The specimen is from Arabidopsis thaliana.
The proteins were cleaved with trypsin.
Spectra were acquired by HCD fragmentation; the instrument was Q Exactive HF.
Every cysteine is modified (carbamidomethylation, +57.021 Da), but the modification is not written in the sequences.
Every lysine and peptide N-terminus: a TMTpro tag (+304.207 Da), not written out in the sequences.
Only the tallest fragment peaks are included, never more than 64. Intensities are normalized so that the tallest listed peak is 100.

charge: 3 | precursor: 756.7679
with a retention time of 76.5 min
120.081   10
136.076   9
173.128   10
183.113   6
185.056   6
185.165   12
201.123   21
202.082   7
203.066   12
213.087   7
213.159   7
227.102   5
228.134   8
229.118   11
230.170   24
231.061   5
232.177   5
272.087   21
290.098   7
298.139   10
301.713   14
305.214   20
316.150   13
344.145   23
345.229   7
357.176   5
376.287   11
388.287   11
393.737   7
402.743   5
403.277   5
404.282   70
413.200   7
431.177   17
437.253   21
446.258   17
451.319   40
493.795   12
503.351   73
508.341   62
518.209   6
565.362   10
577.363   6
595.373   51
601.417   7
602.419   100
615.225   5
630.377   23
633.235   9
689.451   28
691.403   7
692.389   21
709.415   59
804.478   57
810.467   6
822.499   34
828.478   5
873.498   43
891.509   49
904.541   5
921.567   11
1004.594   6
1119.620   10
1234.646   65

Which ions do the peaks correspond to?
451.319 = y1+ +K; 508.341 = y2+ +G; 595.373 = y3+ +S; 709.415 = y4+ +N; 822.499 = y5+ +L; 921.567 = y6+ +V; 404.282 = b1+ +V; 503.351 = b2+ +V; 602.419 = b3+ +V; 689.451 = b4+ +S; 804.478 = b5+ +D; 891.509 = b6+ +S; 1004.594 = b7+ +L; 1119.620 = b8+ +D; 1234.646 = b9+ +D; 577.363 = y3-H2O+; 691.403 = y4-H2O+; 692.389 = y4-NH3+; 904.541 = y6-NH3+; 873.498 = b6-H2O+; 376.287 = a1+; 173.128 = int SL-CO; 183.113 = int SL-H2O; 185.056 = int SD-H2O; 185.165 = int IV-CO; 201.123 = int SL; 202.082 = int NS; 203.066 = int SD; 213.159 = int IV; 228.134 = int LN; 229.118 = int LD; 231.061 = int DD; 272.087 = int SDS-H2O; 290.098 = int SDS; 298.139 = int DSL-H2O; 316.150 = int DSL; 344.145 = int LDD; 431.177 = int DSLD; 305.214 = intact tag

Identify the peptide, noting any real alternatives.
#1 VVVSDSLDDIVLNSGK, firm, 99%

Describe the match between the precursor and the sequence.
With a calculated m/z of 756.7696, the error comes to -2.2 ppm.

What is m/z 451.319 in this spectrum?
At m/z 451.319 the ion is y1+, which denotes the last residue (K), charge 1+.

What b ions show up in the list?
b1, b2, b3, b4, b5, b6, b7, b8 and b9.